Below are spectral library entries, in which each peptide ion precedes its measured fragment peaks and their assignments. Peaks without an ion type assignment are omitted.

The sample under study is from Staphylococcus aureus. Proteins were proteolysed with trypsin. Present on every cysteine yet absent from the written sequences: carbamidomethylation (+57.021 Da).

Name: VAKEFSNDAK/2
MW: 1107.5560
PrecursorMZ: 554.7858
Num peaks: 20
84.081 269 imm(K-17)
129.102 999 y(1)-18
130.087 70 y(1)-17
143.118 188 a(2)
147.113 214 y(1)
171.113 111 b(2)
200.139 197 y(2)-18
218.149 326 y(2)
299.209 37 b(3)
428.250 101 b(4)
461.221 85 y(8)-17^2+
469.731 329 y(8)^2+
505.250 158 y(9)^2+
534.253 127 y(5)
681.321 266 y(6)
792.350 116 y(7)-18
810.365 316 y(7)
891.417 52 b(8)
938.461 174 y(8)
1009.494 64 y(9)
Chance of being right: 0.99

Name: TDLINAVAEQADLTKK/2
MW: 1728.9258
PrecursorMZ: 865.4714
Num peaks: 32
129.102 100 y(1)-18
130.086 52 y(1)-17
147.113 106 y(1)
186.088 49 int NA
217.082 397 b(2)
228.135 58 int IN
258.109 116 int EQ
275.206 84 y(2)
299.173 50 int INA
302.171 135 a(3)
330.166 938 b(3)
342.201 48 int DLI
376.254 115 y(3)
415.256 109 a(4)
443.249 178 b(4)
489.339 170 y(4)
540.266 72 b(5)-17
557.291 78 b(5)
610.314 71 b(6)-18
611.306 140 b(6)-17
628.327 263 b(6)
644.354 132 y(12)^2+
675.403 111 y(6)
757.433 70 y(14)^2+
932.507 245 y(8)
985.533 99 y(9)-18
1003.542 999 y(9)
1102.610 588 y(10)
1173.645 547 y(11)
1270.670 161 y(12)-17
1287.690 954 y(12)
1400.781 122 y(13)
Chance of being right: 0.99